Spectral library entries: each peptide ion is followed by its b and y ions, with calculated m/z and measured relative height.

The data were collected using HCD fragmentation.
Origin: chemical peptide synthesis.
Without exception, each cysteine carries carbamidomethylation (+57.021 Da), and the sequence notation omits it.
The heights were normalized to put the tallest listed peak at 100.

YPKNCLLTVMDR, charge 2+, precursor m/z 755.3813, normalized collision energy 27
175.12 = 18% [y1]
261.12 = 11% [b2]
290.15 = 3% [y2]
389.22 = 18% [b3]
421.19 = 9% [y3]
503.26 = 6% [b4]
520.25 = 7% [y4]
621.30 = 16% [y5]
625.32 = 90% [y10 2+]
663.29 = 2% [b5]
673.85 = 100% [y11 2+]
734.39 = 18% [y6]
776.38 = 7% [b6]
847.47 = 13% [y7]
889.46 = 8% [b7]
990.51 = 5% [b8]
1007.50 = 21% [y8]
1089.58 = 5% [b9]
1121.54 = 53% [y9]
1249.64 = 22% [y10]
1335.64 = 8% [b11]
1346.69 = 3% [y11]

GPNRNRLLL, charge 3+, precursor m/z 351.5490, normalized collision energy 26
132.10 = 30% [y1]
155.08 = 4% [b2]
213.12 = 1% [b4 2+]
245.19 = 4% [y2]
348.19 = 69% [b6 2+]
392.76 = 4% [y6 2+]
404.73 = 53% [b7 2+]
425.23 = 1% [b4]
449.78 = 100% [y7 2+]
461.27 = 84% [b8 2+]
498.31 = 31% [y8 2+]
514.37 = 2% [y4]
628.41 = 3% [y5]
808.45 = 1% [b7]

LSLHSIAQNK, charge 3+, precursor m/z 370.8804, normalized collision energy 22
147.11 = 2% [y1]
201.12 = 6% [b2]
261.16 = 3% [y2]
389.21 = 2% [y3]
399.22 = 34% [y7 2+]
455.76 = 17% [y8 2+]
460.25 = 12% [y4]
499.27 = 100% [y9 2+]
538.30 = 2% [b5]
573.34 = 4% [y5]
660.37 = 17% [y6]
797.43 = 4% [y7]